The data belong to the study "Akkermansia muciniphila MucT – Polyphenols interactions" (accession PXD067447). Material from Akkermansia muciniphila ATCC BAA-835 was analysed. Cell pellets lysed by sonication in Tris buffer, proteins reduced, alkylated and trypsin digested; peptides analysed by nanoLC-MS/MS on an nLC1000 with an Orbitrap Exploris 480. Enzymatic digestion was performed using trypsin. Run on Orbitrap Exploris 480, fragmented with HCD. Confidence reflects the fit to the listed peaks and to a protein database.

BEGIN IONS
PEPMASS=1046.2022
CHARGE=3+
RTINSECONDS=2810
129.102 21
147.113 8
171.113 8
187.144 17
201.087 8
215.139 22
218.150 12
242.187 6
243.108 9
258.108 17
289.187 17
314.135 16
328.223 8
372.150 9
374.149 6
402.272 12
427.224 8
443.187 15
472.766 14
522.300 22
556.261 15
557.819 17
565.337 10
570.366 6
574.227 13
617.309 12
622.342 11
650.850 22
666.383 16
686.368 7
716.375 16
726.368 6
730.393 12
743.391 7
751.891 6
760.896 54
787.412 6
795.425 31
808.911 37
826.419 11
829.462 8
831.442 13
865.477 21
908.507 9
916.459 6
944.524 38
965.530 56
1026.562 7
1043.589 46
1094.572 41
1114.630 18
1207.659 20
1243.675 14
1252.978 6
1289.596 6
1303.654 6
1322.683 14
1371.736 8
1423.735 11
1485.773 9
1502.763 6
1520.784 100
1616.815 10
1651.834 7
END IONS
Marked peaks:
y1 +K	147.113
y2 +A	218.150
y3 +A	289.187
y4 +L	402.272
y5 +Y	565.337
y6 +T	666.383
y7 +E	795.425
y8 +I	908.507
y9 +G	965.530
y10 +E	1094.572
y11 +L	1207.659
y12 +D	1322.683
y13 +T	1423.735
y14 +P	1520.784
y14^2+	760.896
y15 +M	1651.834
y15^2+	826.419
b2 +TL	215.139
b3 +I	328.223
b5 +KN	570.366
b7 +GC	730.393
b8 +T	831.442
b9 +L	944.524
b9^2+	472.766
b10 +V	1043.589
b10^2+	522.300
b11 +A	1114.630
b11^2+	557.819
b12 +E	1243.675
b12^2+	622.342
b13^2+ +G	650.850
b14 +A	1371.736
b14^2+	686.368
b15 +N	1485.773
b15^2+	743.391
b16 +M	1616.815
b16^2+	808.911
y1-H2O	129.102
y14-H2O	1502.763
y14-H2O^2+	751.891
b10-NH3	1026.562
a2	187.144
int(VA)	171.113
int(AE)	201.087
int(IK)	242.187
int(GAN)	243.108
int(AEG)	258.108
int(PTD)	314.135
int(EGAN)	372.150
int(GANM)	374.149
int(PTDLE)	556.261
Proposed peptide: TLIKNGCTLVAEGANMPTDLEGIETYLAAK
Posterior probability: 99%
Other possibilities: -
Modified residues: none; Elemental formula: C136H226N34O46S2; Theoretical neutral mass: 3135.5832 Da; Error: +0.5 ppm; Matched intensity: 88%; Backbone bonds with an ion: 26 of 29; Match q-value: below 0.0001; Protein match: Glutamate dehydrogenase (Amuc_2051, B2UP90); Protein's organism: Akkermansia muciniphila; Neutral mass: 3135.585 Da